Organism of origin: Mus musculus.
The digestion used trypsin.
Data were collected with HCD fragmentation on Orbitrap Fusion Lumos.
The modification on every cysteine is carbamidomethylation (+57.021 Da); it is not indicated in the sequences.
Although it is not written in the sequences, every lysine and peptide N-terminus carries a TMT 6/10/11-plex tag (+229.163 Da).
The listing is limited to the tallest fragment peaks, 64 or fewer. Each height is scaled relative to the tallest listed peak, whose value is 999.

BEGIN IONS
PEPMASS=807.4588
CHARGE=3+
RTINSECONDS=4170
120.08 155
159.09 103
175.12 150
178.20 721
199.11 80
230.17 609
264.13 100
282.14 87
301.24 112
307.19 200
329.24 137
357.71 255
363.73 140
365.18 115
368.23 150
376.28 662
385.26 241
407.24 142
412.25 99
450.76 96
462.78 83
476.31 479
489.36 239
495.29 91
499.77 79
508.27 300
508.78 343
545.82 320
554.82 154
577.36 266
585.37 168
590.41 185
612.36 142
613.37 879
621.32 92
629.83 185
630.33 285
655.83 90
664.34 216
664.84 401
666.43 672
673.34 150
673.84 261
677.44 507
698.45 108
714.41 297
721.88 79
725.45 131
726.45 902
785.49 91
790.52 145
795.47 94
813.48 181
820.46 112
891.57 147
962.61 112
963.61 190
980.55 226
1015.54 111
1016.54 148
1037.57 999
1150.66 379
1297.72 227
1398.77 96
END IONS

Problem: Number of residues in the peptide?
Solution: 18 residues in total.

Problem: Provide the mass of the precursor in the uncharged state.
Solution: The calculation (m/z − 1.00728) × 3 returns 2419.355 Da.

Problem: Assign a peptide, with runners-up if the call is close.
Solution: FVTHVSDWGSLATISTIK
Estimated confidence: high, 98%
Other candidates: none found

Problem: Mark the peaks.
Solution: y1 +K = 376.28, y2 +I = 489.36, y3 +T = 590.41, y4 +S = 677.44, y5 +I = 790.52, y6 +T = 891.57, y7 +A = 962.61, b2 +FV = 476.31, b3 +T = 577.36, b4 +H = 714.41, b4++ = 357.71, b5 +V = 813.48, b5++ = 407.24, b6++ +S = 450.76, b7 +D = 1015.54, b7++ = 508.27, b9++ +WG = 629.83, b10++ +S = 673.34, b5-H2O = 795.47, b10-H2O++ = 664.34, a5 = 785.49, Imm-F = 120.08, Imm-W = 159.09, tag ion = 230.17, b7++ M+1 = 508.78, b9++ M+1 = 630.33

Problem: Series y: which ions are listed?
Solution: y1, y2, y3, y4, y5, y6 and y7.

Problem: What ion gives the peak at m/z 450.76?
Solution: m/z: 450.76 | Ion: b6++ | Description: the first 6 residues (FVTHVS), charge 2+